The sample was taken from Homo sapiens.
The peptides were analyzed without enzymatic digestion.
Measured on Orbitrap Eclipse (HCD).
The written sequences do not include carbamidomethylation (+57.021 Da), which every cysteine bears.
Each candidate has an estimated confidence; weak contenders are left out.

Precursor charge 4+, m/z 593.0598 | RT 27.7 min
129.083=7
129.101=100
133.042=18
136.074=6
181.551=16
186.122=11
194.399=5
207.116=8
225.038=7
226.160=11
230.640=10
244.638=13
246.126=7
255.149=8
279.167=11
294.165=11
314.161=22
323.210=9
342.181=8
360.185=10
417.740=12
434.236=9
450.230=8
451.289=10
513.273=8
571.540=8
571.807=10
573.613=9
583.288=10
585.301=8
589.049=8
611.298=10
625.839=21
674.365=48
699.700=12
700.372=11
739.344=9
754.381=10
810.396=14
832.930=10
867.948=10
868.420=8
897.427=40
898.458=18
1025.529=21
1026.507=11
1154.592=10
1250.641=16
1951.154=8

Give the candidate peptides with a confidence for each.
- SGKSFKAGVCPPKKSAQCLRY - 0.99

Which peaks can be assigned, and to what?
133.042 -> imm C(cam) | 136.074 -> imm Y | 255.149 -> b3-18 | 323.210 -> int(PPK) | 342.181 -> b4-18 | 360.185 -> b4 | 434.236 -> y3-17 | 611.298 -> y4 | 625.839 -> y10^2 | 674.365 -> y11^2 | 699.700 -> y18^3 | 754.381 -> y12^2 | 810.396 -> y6 | 867.948 -> y15^2 | 897.427 -> y7 | 1025.529 -> y8

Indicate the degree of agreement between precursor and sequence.
The error is -1.8 ppm relative to the theoretical m/z of 593.0609.

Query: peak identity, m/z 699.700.
m/z 699.700 is labelled y18^3, which refers to the last 18 residues (SFKAGVCPPKKSAQCLRY), charge 3+.